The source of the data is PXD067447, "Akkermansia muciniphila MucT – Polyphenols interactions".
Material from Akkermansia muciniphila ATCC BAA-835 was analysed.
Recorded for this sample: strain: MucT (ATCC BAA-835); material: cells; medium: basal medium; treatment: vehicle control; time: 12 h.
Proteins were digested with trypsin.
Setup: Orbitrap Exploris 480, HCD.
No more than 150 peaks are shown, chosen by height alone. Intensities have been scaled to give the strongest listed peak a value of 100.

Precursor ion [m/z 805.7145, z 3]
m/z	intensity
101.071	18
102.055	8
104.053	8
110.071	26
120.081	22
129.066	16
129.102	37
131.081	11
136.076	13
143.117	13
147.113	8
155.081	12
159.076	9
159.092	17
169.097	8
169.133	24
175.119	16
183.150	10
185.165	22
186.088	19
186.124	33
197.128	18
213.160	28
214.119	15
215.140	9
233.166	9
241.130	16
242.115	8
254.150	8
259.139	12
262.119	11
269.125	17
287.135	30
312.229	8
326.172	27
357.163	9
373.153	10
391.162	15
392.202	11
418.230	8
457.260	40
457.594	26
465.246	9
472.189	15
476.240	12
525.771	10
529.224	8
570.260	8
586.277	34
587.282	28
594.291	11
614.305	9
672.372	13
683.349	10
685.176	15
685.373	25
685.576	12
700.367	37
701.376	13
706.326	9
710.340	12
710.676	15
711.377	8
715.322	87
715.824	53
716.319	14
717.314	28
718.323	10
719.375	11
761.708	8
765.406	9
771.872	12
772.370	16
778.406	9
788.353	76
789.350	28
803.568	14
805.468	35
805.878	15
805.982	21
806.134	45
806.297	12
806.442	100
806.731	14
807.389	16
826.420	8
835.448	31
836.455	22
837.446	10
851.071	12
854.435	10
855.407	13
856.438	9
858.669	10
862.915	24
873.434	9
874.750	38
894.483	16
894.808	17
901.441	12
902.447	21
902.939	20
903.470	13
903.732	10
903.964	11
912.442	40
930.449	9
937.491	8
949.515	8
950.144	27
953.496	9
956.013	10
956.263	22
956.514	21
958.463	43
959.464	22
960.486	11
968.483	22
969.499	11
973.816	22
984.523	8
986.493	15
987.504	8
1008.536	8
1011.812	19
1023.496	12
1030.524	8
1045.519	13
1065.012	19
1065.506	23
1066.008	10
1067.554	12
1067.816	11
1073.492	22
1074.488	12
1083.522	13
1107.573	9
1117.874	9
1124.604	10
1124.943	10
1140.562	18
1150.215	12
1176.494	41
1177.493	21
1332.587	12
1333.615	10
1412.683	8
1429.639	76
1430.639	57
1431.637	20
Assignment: AGGTPVEFNLPGVCDGIAMGHGGMK
Confidence: near certain
Formula: C103H163N29O32S3; Calculated monoisotopic mass: 2414.1181 Da; Mass error: +1.5 ppm; Backbone bonds with an ion: 16 of 24; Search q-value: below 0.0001; Stretches of unproven order: A1-G2, P5-N9, G20-H21, G22-M24
Peak labels:
715.32 y15++
1429.64 y15
788.35 y8
1430.64 y15 isotope
715.82 y15++ isotope
958.46 y10
1176.49 y12
700.37 int. PVEFNL
129.10 y1-H2O
586.28 y6
287.14 b4
717.31 y7
587.28 int. PVEFN
789.35 y8 isotope
326.17 int. PVE
110.07 imm(H)
1065.51 y21++ isotope
1073.49 y11
120.08 imm(F)
959.46 y10 isotope
968.48 b10-H2O
1177.49 y12 isotope
1431.64 y15 2nd isotope
1065.01 y21++
186.09 b3
101.07 a2
1140.56 b12
269.13 b4-H2O
772.37 y16++ isotope
129.07 b2
391.16 int. EFN
986.49 b10
472.19 int. PGVCD
716.32 y15++ 2nd isotope
701.38 int. PVEFNL isotope
855.41 b9-H2O
901.44 y9
1332.59 y14
771.87 y16++
259.14 a4
1074.49 y11 isotope
392.20 y4
594.29 b7-H2O
1066.01 y21++ 2nd isotope
718.32 y7 isotope
373.15 int. EFN-H2O
465.25 b6-H2O
706.33 y15-H2O++
147.11 y1
104.05 imm(M)
254.15 int. PGV
987.50 b10 isotope
102.06 imm(E)